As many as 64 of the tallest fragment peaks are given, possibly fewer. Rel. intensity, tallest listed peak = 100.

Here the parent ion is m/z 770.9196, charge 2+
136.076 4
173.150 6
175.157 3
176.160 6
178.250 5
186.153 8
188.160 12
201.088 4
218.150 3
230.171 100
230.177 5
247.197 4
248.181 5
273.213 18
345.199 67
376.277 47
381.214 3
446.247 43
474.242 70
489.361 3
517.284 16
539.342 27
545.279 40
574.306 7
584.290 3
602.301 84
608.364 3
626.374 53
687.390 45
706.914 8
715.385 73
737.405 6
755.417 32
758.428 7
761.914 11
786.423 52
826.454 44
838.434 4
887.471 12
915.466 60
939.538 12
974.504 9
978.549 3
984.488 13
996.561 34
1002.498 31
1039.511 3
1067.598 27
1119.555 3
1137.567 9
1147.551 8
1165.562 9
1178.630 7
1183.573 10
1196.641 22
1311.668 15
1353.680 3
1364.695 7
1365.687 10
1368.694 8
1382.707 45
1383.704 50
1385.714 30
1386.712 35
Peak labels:
mz,ion
230.171,intact tag
602.301,b4
715.385,b5
474.242,b2
345.199,b1
915.466,b7
626.374,y3
786.423,b6
376.277,y1
687.390,a5
826.454,y5
446.247,a2
545.279,b3
996.561,y7
755.417,y4
1002.498,b8
539.342,y2
1067.598,y8
1196.641,y9
517.284,a3
984.488,b8-H2O
887.471,a7
939.538,y6
761.914,prec-H2O^2
1137.567,a9
1165.562,b9
974.504,a8
1147.551,b9-H2O
758.428,a6
1178.630,y9-H2O
574.306,a4
737.405,y4-H2O
201.088,EA internal
136.076,immonium Y
608.364,y3-H2O
584.290,b4-H2O
978.549,y7-H2O
Candidates: {"[TMT6plex]-DEAGLAESYK[TMT6plex]": 0.99}
Theoretical neutral mass: 1539.8186 Da | Species: Desulfitobacterium hafniense | Measured neutral mass: 1539.825 Da | Stretches of unproven order: none

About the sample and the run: Derived from Desulfitobacterium hafniense DCB-2. Sample conditions: strain: DCB-2; material: cells; extract: OFF-Gel peptide fraction; fraction: 01. The peptides come from proteins digested with trypsin. Mass spectrometer Orbitrap Fusion Lumos, fragmentation HCD.